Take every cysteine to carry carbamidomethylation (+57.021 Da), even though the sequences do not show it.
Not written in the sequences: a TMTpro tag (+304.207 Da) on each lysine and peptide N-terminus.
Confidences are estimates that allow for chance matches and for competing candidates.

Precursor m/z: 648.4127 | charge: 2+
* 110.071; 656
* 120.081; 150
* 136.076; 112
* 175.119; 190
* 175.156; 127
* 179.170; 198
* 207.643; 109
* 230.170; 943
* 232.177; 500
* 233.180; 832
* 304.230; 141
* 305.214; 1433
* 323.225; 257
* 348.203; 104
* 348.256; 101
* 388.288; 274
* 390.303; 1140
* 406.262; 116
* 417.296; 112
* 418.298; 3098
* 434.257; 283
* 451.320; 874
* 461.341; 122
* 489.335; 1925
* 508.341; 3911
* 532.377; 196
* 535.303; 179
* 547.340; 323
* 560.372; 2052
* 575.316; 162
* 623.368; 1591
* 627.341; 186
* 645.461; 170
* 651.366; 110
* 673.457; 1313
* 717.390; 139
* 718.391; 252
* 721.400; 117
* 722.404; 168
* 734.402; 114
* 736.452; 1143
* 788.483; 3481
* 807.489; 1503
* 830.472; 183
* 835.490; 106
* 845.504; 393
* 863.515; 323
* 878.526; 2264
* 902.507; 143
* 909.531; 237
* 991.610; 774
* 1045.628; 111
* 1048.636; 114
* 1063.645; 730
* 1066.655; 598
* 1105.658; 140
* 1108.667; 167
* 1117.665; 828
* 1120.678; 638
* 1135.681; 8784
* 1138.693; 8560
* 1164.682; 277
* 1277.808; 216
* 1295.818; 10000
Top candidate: LAALN[+0.9840]GK, very high, 99%
Elemental formula: C46[13C]14H104N10[15N]4O16 | Error: +0.2 ppm | Matched intensity: 55% | Backbone bonds with an ion: 6 of 6 | Protein: Neural cell adhesion molecule 1 (Ncam1, P13596) | Taxon: Rattus norvegicus | Precursor neutral mass: 1294.811 Da | Residues the ladder does not order: none
Fragment matches: y1 at 451.320; y2 at 508.341; y3 at 623.368; y4 at 736.452; y5 at 807.489; y6 at 878.526; b1 at 418.298; b2 at 489.335; b3 at 560.372; b4 at 673.457; b5 at 788.483; b6 at 845.504; a1 at 390.303; a2 at 461.341; a3 at 532.377; a4 at 645.461; parent at 1295.818; intact tag at 305.214

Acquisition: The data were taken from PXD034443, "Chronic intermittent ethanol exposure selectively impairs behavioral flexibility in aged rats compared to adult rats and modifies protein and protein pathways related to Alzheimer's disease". Taxon: Rattus norvegicus. Recorded for this sample: material: hippocampus; time: aged (70 weeks old at start); tmt mix: ethanol gavage and water gavage rats; fraction: 10. For digestion, trypsin was used. Acquired on Q Exactive HF.